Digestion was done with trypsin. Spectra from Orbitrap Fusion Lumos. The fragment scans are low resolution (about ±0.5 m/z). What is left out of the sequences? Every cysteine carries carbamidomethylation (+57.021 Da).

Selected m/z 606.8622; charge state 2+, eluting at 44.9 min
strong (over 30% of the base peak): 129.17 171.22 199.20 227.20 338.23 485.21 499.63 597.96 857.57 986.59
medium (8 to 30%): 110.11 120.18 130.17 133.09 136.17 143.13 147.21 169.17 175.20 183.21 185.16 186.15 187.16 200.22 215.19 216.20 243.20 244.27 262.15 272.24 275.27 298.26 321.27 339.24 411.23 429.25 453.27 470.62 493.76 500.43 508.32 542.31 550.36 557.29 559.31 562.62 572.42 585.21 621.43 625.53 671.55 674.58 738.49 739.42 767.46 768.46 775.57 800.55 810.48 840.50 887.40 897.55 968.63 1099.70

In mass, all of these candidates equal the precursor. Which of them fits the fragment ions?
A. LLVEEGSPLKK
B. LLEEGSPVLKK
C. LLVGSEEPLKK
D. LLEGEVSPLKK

Choice D, LLEGEVSPLKK. Match counts for b and y ions: 10 for A, 12 for B, 10 for C and 14 for D.

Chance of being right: 99%
Ions assigned:
  129.17 y1-H2O
  147.21 y1
  199.20 a2
  227.20 b2
  275.27 y2
  338.23 b3-H2O
  429.25 y8++
  485.21 y4
  542.31 b5
  550.36 y10++
  572.42 y5
  597.96 precursor-H2O++
  671.55 y6
  800.55 y7
  840.50 y8-NH3
  857.57 y8
  986.59 y9
  1099.70 y10